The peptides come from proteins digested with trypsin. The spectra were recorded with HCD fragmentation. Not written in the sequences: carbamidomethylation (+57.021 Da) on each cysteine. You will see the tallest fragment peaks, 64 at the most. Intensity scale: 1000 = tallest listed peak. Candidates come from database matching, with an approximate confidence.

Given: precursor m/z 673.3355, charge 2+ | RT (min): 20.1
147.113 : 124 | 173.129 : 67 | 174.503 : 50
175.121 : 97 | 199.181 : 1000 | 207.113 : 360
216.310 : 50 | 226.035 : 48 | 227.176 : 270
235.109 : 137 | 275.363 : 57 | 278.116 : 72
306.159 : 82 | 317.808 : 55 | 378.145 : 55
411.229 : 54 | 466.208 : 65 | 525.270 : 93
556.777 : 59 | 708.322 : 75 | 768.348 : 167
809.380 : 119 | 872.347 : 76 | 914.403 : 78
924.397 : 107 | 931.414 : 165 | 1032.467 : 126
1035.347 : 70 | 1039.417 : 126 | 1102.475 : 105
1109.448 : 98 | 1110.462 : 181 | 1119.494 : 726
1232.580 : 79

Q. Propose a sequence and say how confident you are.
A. IISTYNENYTK 99%

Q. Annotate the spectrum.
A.
147.113  y1
199.181  a2
227.176  b2
278.116  int YN
411.229  y3
466.208  y7(2+)
525.270  y4
768.348  y6
914.403  y7-NH3
931.414  y7
1032.467  y8
1102.475  y9-NH3
1119.494  y9
1232.580  y10

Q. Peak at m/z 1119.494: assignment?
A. The m/z 1119.494 peak is y9, meaning the last 9 residues (STYNENYTK), charge 1+.

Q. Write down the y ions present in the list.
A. y1, y3, y4, y6, y7, y8, y9 and y10.